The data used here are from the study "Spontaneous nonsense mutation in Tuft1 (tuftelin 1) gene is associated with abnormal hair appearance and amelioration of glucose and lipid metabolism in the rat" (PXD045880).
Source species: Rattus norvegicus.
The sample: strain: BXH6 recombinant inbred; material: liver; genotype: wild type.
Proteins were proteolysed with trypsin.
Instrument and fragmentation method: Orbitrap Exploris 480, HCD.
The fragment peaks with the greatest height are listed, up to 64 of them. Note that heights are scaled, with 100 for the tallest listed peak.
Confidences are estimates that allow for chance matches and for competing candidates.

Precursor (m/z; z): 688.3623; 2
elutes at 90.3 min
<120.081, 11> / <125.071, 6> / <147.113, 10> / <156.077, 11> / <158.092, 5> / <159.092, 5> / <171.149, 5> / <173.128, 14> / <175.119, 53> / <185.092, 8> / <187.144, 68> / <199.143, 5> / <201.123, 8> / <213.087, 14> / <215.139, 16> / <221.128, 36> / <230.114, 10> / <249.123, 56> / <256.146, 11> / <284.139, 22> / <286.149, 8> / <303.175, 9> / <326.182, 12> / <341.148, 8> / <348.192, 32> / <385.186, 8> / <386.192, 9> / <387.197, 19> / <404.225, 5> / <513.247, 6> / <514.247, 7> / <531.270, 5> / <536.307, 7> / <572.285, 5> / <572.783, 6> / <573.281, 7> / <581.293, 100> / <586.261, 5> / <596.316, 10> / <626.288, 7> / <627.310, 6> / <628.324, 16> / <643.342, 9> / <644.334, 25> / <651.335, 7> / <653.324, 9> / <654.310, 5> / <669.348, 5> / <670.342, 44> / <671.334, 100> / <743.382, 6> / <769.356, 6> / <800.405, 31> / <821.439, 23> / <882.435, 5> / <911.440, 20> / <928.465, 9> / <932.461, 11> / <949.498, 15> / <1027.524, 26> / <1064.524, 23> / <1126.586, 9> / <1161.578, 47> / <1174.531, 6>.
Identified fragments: 147.11 y1; 536.31 y4; 651.34 y5; 821.44 y7; 949.50 y8; 1064.52 y9; 1161.58 y10; 581.29 y10 2+; 215.14 b2; 572.29 y10-H2O 2+; 572.78 y10-NH3 2+; 187.14 a2; 341.15 internal PDQ; 120.08 imm. F; 573.28 y10-NH3 2+ 13C
Best match: TLPDQGLDEFLK
Chance of being right: 99%
Alternatives: none in contention
Elemental formula: C62H98N14O21 | Calculated monoisotopic mass: 1374.7031 Da | Explained intensity: 32% | Protein: Cytochrome P450 4F1 (Cyp4f1, P33274)